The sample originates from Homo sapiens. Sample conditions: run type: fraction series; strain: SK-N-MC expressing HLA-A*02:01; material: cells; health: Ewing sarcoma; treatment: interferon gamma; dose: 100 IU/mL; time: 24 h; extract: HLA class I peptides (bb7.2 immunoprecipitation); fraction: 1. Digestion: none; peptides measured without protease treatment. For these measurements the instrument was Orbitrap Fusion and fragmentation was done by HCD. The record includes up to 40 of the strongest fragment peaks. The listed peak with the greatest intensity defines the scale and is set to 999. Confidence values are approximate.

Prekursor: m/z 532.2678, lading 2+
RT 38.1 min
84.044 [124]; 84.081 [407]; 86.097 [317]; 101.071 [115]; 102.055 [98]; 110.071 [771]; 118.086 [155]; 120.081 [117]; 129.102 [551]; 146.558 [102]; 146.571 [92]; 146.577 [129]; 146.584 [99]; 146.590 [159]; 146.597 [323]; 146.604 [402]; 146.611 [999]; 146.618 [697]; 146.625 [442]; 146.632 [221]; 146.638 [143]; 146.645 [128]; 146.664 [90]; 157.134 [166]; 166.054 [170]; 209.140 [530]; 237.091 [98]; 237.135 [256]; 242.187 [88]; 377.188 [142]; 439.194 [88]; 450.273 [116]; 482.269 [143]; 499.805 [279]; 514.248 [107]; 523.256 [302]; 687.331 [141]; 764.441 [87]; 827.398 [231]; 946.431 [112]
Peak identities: y(1)+ (166.054), y(2)+ (237.091), y(7)+ (827.398), b(2)+ (237.135), b(4)+ (439.194), y(1)-CH4SO+ (102.055), a(2)+ (209.140), precursor-H2O++ (523.256), K-NH3 immonium (84.081), L/I immonium (86.097), H immonium (110.071), F immonium (120.081)
Best candidate: HVSDLKFAM[Oxidation]
Conf.: very strong
Modified residues: oxidation on M9
Chemical formula: C47H74N12O14S
Calculated mass: 1062.5168 Da
Mass error: +4.0 ppm
Share of listed intensity explained: 35%
Protein match: Dihydroxyacetone phosphate acyltransferase (GNPAT, O15228)
Residues: 44-52
Protein's organism: Homo sapiens
Measured neutral mass: 1062.521 Da
Stretches of unproven order: H1-V2, S3-D4, L5-F7